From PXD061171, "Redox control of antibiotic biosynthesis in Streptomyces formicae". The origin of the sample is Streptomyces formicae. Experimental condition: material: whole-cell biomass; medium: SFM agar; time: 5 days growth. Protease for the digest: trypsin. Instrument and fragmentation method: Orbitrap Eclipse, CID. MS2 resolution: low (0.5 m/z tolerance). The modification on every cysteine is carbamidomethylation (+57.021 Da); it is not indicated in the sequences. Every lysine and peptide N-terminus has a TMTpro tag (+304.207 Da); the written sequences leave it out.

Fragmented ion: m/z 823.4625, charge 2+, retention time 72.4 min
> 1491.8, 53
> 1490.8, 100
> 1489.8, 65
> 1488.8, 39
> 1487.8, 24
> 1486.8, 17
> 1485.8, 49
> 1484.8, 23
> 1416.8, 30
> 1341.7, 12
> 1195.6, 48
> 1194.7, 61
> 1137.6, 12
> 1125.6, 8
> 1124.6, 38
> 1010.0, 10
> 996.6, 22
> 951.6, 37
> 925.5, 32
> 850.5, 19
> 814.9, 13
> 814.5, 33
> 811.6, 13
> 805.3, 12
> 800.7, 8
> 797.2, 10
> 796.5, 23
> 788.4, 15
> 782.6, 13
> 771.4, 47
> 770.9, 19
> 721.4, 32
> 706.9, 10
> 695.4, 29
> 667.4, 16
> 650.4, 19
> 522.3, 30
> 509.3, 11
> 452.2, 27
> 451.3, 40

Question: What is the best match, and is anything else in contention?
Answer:
  FGWTEAQAK (confidence 99%)

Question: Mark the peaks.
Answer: 451.3 y1 | 452.2 b1 | 509.3 b2 | 522.3 y2 | 650.4 y3 | 667.4 a3 | 695.4 b3 | 721.4 y4 | 796.5 b4 | 814.5 precursor-18^2+ | 850.5 y5 | 925.5 b5 | 951.6 y6 | 996.6 b6 | 1124.6 b7 | 1125.6 b7 isotope | 1137.6 y7 | 1194.7 y8

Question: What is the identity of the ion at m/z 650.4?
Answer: The peak at m/z 650.4 comes from y3, that is, the last 3 residues (QAK), charge 1+.

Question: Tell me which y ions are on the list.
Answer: y1, y2, y3, y4, y5, y6, y7 and y8.